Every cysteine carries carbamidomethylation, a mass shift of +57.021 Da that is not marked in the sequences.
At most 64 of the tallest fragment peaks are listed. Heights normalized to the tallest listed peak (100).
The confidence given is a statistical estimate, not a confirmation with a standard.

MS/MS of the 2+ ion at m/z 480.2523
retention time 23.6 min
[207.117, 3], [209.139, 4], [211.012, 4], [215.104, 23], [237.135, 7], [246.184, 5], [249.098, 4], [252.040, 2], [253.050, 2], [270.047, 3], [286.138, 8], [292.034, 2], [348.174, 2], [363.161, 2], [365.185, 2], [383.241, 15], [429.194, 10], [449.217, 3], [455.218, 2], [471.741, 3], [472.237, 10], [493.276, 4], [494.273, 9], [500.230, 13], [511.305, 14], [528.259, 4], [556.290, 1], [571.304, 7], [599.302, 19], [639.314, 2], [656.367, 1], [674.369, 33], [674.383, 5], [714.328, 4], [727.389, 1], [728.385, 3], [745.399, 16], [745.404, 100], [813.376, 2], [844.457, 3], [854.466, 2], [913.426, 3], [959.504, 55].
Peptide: DVAYQHVK
Match probability: 0.99
Chemical formula: C43H66N12O13
Calculated mass: 958.4872 Da
Cleavages seen: 7 of 7
Residues the ladder does not order: none
Explained peaks:
246.184	y2
383.241	y3
511.305	y4
674.369	y5
745.399	y6
844.457	y7
215.104	b2
286.138	b3
714.328	b6
813.376	b7
494.273	y4-NH3
728.385	y6-NH3
471.741	prec-NH3++
959.504	prec
500.230	AYQH internal
528.259	YQHV internal

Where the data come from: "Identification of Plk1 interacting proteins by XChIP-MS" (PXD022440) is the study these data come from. The sample is from Xenopus laevis. Conditions of this sample: material: chromatin immunoprecipitate from sperm nuclei replicated in egg extract; extract: formaldehyde cross-linked chromatin immunoprecipitation, in-gel tryptic digest. The protease here was trypsin. Tandem mass spectra were obtained on TripleTOF 4600.